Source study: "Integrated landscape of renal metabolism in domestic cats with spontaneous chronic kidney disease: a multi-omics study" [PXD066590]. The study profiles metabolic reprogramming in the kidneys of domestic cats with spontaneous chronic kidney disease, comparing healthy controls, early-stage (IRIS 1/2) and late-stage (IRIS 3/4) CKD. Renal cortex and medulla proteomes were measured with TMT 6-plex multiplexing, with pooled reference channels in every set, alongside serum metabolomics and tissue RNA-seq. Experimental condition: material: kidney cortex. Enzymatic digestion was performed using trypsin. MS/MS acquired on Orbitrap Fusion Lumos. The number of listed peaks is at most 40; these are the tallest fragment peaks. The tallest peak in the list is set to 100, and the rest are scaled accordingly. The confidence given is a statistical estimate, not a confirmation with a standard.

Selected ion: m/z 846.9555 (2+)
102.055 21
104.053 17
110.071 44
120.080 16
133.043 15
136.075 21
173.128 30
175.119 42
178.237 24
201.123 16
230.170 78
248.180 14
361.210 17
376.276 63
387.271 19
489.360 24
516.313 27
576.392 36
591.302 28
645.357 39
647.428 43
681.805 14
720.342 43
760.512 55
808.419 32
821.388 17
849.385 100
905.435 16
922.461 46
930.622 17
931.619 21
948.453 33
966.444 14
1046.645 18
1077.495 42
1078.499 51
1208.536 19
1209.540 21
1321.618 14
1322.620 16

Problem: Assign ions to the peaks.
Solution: 376.28 y(1), 489.36 y(2), 576.39 y(3), 647.43 y(4), 760.51 y(5), 930.62 y(7), 201.12 b(2), 173.13 a(2), 104.05 immonium M, 230.17 intact tag

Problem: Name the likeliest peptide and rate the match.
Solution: SLNSDMDGILASLK(tmt) (prob. 0.99)

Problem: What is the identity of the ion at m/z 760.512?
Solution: m/z 760.512 is assigned as y(5), that is, the last 5 residues (LASLK), charge 1+.

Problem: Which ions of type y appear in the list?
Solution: y1, y2, y3, y4, y5 and y7.